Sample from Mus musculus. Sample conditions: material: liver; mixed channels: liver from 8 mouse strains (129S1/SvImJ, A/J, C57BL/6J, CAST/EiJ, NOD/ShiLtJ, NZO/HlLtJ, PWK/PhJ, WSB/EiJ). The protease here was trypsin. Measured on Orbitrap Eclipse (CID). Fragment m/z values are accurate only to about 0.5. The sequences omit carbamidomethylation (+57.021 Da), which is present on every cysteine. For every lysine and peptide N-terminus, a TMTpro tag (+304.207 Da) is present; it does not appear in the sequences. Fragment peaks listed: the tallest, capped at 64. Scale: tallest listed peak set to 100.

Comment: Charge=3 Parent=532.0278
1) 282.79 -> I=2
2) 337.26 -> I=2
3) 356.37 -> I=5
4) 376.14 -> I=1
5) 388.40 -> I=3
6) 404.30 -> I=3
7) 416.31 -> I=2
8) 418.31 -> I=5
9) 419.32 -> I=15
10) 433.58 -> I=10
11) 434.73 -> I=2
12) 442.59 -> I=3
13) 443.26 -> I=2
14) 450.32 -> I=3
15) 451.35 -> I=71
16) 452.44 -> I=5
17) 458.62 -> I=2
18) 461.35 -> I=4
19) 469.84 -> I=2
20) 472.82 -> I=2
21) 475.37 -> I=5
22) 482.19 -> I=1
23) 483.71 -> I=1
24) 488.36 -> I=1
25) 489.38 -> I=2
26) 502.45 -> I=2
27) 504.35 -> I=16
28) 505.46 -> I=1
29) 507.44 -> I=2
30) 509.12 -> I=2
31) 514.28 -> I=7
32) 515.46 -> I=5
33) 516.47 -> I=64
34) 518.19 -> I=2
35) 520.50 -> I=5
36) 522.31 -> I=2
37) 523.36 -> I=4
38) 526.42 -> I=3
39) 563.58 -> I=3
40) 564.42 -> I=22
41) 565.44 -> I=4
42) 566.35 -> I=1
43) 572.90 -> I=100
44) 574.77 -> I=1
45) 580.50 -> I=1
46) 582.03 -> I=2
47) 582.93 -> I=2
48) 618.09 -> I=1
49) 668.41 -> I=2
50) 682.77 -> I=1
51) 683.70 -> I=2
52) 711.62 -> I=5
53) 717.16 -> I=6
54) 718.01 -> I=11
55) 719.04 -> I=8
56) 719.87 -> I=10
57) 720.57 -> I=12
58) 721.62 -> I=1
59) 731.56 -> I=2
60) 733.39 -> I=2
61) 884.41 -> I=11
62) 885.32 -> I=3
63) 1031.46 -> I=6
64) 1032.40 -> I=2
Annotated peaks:
451.35,y1
564.42,y2
282.79,y2^2
711.62,y3
356.37,y3^2
461.35,y5^2
404.30,b1
442.59,b5^2
433.58,b5-H2O^2
452.44,y1 iso1
565.44,y2 iso1
Best match: VIRPLFLK (probable)
PTMs: only the fixed ones
Elemental formula: C65[13C]14H134N14[15N]4O15
Theoretical neutral mass: 1593.0627 Da
Precursor error: -0.7 ppm
Intensity explained: 27%
Cleavages seen: 5 of 7
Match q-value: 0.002
Species: Mus musculus
Precursor neutral mass: 1593.062 Da